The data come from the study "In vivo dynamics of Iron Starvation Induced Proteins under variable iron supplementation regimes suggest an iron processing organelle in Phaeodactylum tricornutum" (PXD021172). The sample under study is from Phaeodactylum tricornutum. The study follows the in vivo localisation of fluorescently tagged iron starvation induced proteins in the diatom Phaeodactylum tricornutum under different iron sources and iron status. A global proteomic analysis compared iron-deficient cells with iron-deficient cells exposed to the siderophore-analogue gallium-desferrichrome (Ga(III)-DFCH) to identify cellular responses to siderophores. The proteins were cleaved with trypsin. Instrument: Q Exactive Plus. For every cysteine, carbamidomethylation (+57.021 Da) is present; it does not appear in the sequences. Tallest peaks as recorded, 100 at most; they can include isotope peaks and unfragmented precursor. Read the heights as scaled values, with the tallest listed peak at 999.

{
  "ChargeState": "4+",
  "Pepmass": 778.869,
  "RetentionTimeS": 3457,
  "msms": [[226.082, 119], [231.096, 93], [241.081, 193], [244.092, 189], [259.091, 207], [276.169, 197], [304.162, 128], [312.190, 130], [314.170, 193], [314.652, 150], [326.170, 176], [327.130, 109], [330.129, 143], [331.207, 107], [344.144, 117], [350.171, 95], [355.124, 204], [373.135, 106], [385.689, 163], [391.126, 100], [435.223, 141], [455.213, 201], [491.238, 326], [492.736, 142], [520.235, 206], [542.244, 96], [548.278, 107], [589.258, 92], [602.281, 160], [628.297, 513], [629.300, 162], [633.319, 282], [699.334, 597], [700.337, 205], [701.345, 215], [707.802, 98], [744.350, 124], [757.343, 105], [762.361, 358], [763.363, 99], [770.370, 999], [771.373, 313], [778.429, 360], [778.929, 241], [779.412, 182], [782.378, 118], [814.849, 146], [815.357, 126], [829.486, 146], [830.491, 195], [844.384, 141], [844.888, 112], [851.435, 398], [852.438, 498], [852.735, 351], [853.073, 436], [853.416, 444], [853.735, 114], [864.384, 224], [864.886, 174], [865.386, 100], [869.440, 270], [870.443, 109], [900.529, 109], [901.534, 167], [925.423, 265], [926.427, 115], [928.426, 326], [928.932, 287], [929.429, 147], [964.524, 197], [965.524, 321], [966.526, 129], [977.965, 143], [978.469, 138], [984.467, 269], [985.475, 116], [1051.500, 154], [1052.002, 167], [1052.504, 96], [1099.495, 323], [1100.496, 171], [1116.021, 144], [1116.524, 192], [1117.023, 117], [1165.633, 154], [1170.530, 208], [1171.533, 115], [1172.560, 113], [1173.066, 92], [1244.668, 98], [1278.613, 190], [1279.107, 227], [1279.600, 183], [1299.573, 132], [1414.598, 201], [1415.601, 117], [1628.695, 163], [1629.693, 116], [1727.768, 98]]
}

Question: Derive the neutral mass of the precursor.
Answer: Mass (neutral) 3111.447 Da, computed as (m/z − 1.00728) × 4.

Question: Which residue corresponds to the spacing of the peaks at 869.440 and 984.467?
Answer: Gap of 115.027 observed, consistent with residue mass 115.027 for aspartate (D).

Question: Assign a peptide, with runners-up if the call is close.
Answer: LAEENPDIEFVKVDVDEADDVAAHCGVR (prob. 99%)

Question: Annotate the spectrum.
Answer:
- 770.37: y7
- 699.33: y6
- 628.30: y5
- 853.07: y23 3+ 13C
- 852.74: y23 3+
- 491.24: y4
- 928.43: y17 2+
- 1099.50: y10
- 771.37: y7 13C
- 928.93: y17 2+ 13C
- 869.44: y8
- 984.47: y9
- 1279.11: y23 2+ 13C
- 864.38: y16 2+
- 701.35: internal PDIEFV
- 1170.53: y11
- 259.09: internal EE
- 700.34: y6 13C
- 355.12: internal EEN-H2O
- 455.21: internal PDIE
- 1414.60: y13
- 314.17: b3
- 241.08: internal EE-H2O
- 1116.52: y20 2+ 13C
- 1278.61: y23 2+
- 244.09: internal EN
- 1279.60: y23 2+ 13C2
- 326.17: internal PDI
- 864.89: y16 2+ 13C
- 1100.50: y10 13C
- 1052.00: y19 2+ 13C
- 385.69: y7 2+
- 1628.70: y15
- 629.30: y5 13C
- 602.28: internal PDIEF
- 1051.50: y19 2+
- 314.65: y5 2+
- 929.43: y17 2+ 13C2
- 814.85: y15 2+
- 1116.02: y20 2+
- 330.13: internal AEE
- 977.97: y18 2+
- 492.74: y9 2+
- 435.22: y8 2+
- 978.47: y18 2+ 13C
- 1299.57: y12
- 815.36: y15 2+ 13C
- 744.35: y20 3+
- 226.08: internal EN-H2O
- 1415.60: y13 13C
- 1117.02: y20 2+ 13C2
- 344.14: internal VDE
- 1629.69: y15 13C
- 985.48: y9 13C
- 1171.53: y11 13C
- 1172.56: y21 2+
- 870.44: y8 13C
- 327.13: internal NPD
- 331.21: y3
- 373.14: internal EEN
- 757.34: y14 2+
- 865.39: y16 2+ 13C2
- 707.80: y13 2+
- 1727.77: y16
- 1052.50: y19 2+ 13C2
- 350.17: y6 2+
- 231.10: internal EE-CO
- 1173.07: y21 2+ 13C

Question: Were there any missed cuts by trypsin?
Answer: Missed sites: 1, after K12.

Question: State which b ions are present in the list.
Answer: b3.

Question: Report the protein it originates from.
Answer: Thioredoxin (Trx-h1, B7G0C9), residues 45 to 72.